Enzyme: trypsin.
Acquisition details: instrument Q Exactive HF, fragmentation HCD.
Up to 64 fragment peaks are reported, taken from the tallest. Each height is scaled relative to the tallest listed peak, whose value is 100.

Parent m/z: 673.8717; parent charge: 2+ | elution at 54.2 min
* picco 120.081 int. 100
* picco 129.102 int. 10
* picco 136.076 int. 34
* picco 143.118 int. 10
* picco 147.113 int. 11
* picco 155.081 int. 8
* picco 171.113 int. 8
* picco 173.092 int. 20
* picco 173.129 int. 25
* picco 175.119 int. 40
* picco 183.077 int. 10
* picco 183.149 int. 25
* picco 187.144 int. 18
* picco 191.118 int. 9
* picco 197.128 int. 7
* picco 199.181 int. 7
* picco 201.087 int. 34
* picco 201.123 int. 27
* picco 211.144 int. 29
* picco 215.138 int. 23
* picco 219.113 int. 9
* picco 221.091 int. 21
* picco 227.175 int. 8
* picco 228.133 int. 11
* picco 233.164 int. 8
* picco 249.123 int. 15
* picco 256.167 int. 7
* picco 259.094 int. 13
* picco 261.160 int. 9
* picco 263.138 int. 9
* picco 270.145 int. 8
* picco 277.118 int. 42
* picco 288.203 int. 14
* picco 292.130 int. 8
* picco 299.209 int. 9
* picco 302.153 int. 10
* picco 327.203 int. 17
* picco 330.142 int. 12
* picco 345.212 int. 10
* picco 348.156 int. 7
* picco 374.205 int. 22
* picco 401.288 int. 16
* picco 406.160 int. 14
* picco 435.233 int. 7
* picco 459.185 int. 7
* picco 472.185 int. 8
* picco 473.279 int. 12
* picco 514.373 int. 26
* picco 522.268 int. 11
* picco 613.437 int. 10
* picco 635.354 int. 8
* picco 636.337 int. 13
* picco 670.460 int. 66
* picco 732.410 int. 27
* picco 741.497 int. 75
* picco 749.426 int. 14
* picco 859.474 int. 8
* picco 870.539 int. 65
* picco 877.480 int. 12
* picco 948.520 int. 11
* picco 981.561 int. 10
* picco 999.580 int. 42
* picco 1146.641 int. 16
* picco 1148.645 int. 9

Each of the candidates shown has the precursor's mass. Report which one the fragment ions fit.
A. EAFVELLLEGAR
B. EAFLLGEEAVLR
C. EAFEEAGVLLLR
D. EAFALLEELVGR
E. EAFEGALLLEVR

C, sequence EAFEEAGVLLLR.

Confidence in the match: high, 99%
Peak annotations: 120.081 = Imm-F; 741.497 = y7; 670.460 = y6; 870.539 = y8; 999.580 = y9; 277.118 = internal FE; 175.119 = y1; 201.087 = b2; 514.373 = y4; 173.092 = a2; 401.288 = y3; 1146.641 = y10; 249.123 = internal FE-CO; 288.203 = y2; 406.160 = internal FEE; 259.094 = internal EE; 330.142 = b3-H2O; 228.133 = internal AGV; 613.437 = y5; 981.561 = y9-H2O; 183.077 = b2-H2O; 219.113 = internal AF; 191.118 = internal AF-CO; 227.175 = internal LL; 199.181 = internal LL-CO; 459.185 = b4-H2O; 348.156 = b3